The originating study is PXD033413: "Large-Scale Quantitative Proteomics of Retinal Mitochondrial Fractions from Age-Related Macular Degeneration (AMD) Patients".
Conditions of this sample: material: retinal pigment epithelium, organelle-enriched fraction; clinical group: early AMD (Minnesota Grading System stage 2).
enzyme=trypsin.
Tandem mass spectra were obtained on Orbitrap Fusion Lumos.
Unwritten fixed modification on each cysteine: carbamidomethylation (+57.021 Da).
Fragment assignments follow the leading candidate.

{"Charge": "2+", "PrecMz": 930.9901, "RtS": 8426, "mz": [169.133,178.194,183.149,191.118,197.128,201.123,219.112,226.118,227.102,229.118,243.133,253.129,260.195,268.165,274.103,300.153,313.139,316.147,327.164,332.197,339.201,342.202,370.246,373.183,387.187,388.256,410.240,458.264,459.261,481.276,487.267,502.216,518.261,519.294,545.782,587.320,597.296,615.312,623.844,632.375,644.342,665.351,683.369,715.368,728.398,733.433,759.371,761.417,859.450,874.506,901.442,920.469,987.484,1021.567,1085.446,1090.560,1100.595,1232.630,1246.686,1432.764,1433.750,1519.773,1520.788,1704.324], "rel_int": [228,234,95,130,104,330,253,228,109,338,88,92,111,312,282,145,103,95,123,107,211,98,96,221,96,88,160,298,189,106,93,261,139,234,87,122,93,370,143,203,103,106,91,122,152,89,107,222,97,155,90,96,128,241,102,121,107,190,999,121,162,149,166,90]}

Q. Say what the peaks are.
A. 201.123 a2, 229.118 b2, 260.195 y2, 274.103 int SGE, 316.147 int DIS, 342.202 b3, 370.246 y3-18, 373.183 int PQF, 387.187 int ISGE, 388.256 y3, 518.261 int QFLE, 519.294 y4, 597.296 b6-18, 615.312 int PQFLE, 623.844 y10(2+), 632.375 y5, 728.398 int PQFLEL, 761.417 y6, 874.506 y7, 987.484 b9, 1021.567 y8, 1246.686 y10, 1432.764 y12, 1519.773 y13, 1520.788 y13 iso1

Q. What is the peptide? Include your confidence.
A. IDISGEPQFLELMQLK
Probability: 99%

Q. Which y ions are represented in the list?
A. y2, y3, y4, y5, y6, y7, y8, y10, y12 and y13.

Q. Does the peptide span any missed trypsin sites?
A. No missed sites.

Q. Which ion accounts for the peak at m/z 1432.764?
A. The ion at m/z 1432.764 is y12, corresponding to the last 12 residues (GEPQFLELMQLK), charge 1+.